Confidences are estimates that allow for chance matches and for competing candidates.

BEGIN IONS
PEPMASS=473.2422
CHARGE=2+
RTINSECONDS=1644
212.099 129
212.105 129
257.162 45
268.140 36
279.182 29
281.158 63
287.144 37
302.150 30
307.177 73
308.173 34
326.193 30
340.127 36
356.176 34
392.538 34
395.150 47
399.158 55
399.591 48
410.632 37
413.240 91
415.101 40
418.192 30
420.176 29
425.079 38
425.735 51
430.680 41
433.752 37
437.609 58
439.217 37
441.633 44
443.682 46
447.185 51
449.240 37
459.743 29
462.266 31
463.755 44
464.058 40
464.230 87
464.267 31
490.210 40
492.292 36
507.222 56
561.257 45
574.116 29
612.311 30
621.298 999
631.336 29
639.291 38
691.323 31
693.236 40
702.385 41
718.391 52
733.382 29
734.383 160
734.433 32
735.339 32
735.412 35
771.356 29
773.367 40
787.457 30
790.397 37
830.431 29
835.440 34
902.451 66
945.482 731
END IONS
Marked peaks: nothing assigned
Best candidate: unidentified
Observed mass: 944.470 Da

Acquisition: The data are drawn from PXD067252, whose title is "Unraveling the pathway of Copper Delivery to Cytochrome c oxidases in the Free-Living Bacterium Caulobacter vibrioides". The sample originates from Caulobacter vibrioides NA1000. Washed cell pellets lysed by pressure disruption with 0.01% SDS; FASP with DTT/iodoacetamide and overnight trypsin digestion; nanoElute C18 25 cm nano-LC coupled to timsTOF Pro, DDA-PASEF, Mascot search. Experimental condition: strain: NA1000; material: whole cells. Peptides were generated by digestion with trypsin. Spectra from timsTOF Pro.